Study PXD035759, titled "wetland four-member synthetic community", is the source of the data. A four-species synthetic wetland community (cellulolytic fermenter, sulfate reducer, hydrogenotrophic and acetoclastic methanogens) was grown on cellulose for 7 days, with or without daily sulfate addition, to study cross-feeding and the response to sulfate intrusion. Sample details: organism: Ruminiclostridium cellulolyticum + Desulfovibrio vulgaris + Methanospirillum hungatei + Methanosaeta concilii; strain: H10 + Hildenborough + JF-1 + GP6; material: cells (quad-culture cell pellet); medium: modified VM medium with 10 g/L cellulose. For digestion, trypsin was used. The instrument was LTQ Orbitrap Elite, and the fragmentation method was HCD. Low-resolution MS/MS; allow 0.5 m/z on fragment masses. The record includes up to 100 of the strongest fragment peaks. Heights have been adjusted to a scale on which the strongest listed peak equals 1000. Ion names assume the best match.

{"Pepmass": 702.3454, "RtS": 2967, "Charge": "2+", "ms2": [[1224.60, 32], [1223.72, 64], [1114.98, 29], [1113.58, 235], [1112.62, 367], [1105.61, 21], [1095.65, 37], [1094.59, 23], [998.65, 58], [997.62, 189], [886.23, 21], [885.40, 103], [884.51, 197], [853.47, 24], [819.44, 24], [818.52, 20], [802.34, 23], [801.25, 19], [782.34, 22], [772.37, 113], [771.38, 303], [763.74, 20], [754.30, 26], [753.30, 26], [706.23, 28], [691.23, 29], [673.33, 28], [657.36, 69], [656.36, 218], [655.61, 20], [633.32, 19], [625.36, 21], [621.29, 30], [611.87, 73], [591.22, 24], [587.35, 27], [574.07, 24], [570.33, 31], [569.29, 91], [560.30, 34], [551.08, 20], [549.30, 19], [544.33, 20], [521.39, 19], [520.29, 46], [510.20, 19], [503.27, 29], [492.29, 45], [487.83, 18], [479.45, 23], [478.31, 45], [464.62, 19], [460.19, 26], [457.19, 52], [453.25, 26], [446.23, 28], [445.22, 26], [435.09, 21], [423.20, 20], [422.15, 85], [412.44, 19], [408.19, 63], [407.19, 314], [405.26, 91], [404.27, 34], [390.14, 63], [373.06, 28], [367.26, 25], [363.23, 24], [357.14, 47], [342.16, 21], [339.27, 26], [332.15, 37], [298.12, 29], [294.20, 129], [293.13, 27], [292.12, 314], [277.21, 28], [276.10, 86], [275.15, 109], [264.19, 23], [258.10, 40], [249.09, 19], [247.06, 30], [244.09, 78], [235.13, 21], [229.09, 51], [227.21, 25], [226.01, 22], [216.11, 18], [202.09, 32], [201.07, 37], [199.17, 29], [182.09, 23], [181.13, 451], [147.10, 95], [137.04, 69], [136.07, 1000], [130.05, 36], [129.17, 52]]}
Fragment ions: 147.10: y(1) +K | 294.20: y(2) +F | 422.15: y(3) +Q | 569.29: y(4) +F | 656.36: y(5) +S | 771.38: y(6) +D | 884.51: y(7) +I | 997.62: y(8) +L | 1112.62: y(9) +D | 292.12: b(2) +YQ | 407.19: b(3) +D | 520.29: b(4) +L | 633.32: b(5) +I | 129.17: y(1)-H2O | 404.27: y(3)-H2O | 405.26: y(3)-NH3 | 753.30: y(6)-H2O | 1094.59: y(9)-H2O | 1095.65: y(9)-NH3 | 275.15: b(2)-NH3 | 390.14: b(3)-NH3 | 503.27: b(4)-NH3 | 264.19: a(2) | 492.29: a(4) | 408.19: b(3) 13C | 423.20: y(3) 13C | 521.39: b(4) 13C | 570.33: y(4) 13C | 657.36: y(5) 13C | 772.37: y(6) 13C | 885.40: y(7) 13C | 998.65: y(8) 13C | 1113.58: y(9) 13C
Candidate: YQDLIDSFQFK
How sure: 99%
Alternatives: none in contention
PTMs: none; Molecular formula: C66H94N14O20; Precursor mass error: -0.5 ppm; Bond coverage: 9 of 10; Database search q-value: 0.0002; Protein match: Copper amine oxidase domain protein (Ccel_1718, B8I2S6); Protein positions: 298-308; Taxon: Ruminiclostridium cellulolyticum; Order not fixed by the main ion series: Y1-Q2